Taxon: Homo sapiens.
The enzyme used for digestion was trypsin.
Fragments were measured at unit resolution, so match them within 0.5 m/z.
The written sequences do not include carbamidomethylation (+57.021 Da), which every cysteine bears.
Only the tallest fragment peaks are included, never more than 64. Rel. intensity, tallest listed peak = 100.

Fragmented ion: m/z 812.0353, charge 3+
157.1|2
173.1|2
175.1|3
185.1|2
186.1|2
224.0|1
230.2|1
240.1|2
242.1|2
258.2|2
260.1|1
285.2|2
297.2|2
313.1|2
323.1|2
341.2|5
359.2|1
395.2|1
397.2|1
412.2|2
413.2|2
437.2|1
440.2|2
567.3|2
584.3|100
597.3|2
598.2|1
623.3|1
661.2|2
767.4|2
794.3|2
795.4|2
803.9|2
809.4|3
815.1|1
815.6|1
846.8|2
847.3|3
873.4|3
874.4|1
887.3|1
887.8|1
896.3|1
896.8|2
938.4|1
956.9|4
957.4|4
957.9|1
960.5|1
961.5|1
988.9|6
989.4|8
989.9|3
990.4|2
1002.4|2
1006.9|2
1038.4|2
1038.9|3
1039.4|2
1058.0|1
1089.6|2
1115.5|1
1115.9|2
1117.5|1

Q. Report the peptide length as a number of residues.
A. Residue count: 22.

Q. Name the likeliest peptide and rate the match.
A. VGTTVGQVCATDKDEPDTM(+15.99)HTR [0.99]

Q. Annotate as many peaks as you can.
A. 175.1 = y1 | 341.2 = b4-H2O | 440.2 = b5-H2O | 661.2 = y5 | 846.8 = y14++ | 873.4 = y7 | 874.4 = y7 13C | 988.9 = y17++ | 1002.4 = y8 | 1038.4 = y18++

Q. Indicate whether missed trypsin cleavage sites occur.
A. Yes; the enzyme missed 1, after K13.

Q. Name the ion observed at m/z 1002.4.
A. At m/z 1002.4 the ion is y8, which denotes the last 8 residues (EPDTMHTR), charge 1+.

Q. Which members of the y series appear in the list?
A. y1, y5, y7, y8, y14, y17 and y18.